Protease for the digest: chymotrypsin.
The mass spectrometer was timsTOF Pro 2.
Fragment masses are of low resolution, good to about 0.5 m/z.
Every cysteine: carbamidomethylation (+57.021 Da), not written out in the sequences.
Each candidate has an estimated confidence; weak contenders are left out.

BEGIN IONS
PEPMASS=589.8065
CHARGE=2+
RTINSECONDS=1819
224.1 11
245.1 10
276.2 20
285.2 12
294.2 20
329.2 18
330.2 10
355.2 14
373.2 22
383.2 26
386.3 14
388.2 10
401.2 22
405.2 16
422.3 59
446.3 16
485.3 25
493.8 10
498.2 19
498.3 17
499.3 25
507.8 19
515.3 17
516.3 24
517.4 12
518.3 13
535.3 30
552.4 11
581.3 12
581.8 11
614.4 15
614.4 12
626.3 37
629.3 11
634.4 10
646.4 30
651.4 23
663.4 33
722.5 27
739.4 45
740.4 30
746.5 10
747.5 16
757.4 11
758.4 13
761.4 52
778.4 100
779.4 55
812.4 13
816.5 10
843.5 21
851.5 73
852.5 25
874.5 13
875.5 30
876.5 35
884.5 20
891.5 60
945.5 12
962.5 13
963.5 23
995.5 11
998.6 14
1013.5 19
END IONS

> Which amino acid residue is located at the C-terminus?
Phenylalanine (F).

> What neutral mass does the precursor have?
Applying (m/z − 1.00728) × 2 yields 1177.598 Da.

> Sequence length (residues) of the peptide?
10 residues.

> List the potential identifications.
ESALDQLKQF
Match confidence: 0.99

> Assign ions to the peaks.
{"276.2": "y2-18", "294.2": "y2", "373.2": "a4", "383.2": "b4-18", "401.2": "b4", "405.2": "y3-17", "422.3": "y3", "446.3": "y7(2+)", "498.2": "b5-18", "516.3": "b5", "518.3": "y4-17", "535.3": "y4", "626.3": "b6-18", "663.4": "y5", "739.4": "b7-18", "757.4": "b7", "778.4": "y6", "779.4": "y6 iso1", "874.5": "y7-17", "891.5": "y7", "945.5": "y8-17", "962.5": "y8", "995.5": "b9-18", "1013.5": "b9"}

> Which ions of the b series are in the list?
b4, b5, b7 and b9.

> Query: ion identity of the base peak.
m/z 778.4 corresponds to y6, i.e. the last 6 residues (DQLKQF), charge 1+.